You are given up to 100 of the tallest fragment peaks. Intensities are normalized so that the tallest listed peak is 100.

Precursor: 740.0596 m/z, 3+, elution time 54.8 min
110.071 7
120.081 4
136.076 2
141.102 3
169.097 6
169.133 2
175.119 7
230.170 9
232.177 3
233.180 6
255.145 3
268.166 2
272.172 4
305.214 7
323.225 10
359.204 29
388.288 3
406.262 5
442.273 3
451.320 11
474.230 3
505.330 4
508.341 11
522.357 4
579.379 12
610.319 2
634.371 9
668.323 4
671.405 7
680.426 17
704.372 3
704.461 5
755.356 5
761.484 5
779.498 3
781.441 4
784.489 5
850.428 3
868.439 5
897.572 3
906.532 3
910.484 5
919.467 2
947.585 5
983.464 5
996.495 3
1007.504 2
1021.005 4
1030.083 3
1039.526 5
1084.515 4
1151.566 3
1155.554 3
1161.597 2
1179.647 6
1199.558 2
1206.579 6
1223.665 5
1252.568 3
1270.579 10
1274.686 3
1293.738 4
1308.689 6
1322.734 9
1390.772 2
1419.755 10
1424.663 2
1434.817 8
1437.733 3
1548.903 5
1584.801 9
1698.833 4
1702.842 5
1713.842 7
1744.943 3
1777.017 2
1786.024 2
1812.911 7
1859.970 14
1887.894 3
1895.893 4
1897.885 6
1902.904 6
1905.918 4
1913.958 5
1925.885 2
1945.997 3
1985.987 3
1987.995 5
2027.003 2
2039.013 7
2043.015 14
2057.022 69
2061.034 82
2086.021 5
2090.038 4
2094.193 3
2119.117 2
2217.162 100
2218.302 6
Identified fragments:
175.119	y1
272.172	y2
359.204	y3
474.230	y4
906.532	y5
1179.647	y7
1308.689	y8
1437.733	y9
1584.801	y10
1713.842	y11
1812.911	y12
406.262	b1
505.330	b2
634.371	b3
781.441	b4
910.484	b5
1039.526	b6
1199.558	b7
1744.943	b9
1859.970	b10
255.145	y2-17
120.081	immonium F
305.214	cleaved tag
Best match: [TMTpro]-TVEFEEC[Carbamidomethyl]IK[TMTpro]DSPR
ID confidence: very high, 99%
Elemental formula: C84[13C]14H158N20[15N]4O31S
Calculated monoisotopic mass: 2217.1597 Da
Mass error: -1.2 ppm
Explained intensity: 20%
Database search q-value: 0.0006
Protein's organism: Rattus norvegicus
Stretches of unproven order: none

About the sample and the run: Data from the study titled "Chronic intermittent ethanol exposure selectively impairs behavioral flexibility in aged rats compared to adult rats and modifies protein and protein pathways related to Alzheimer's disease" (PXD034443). The sample is from Rattus norvegicus. Sample conditions: material: hippocampus; time: aged (70 weeks old at start); tmt mix: ethanol gavage and water gavage rats; fraction: 19. For digestion, trypsin was used. Spectrometer: Q Exactive HF.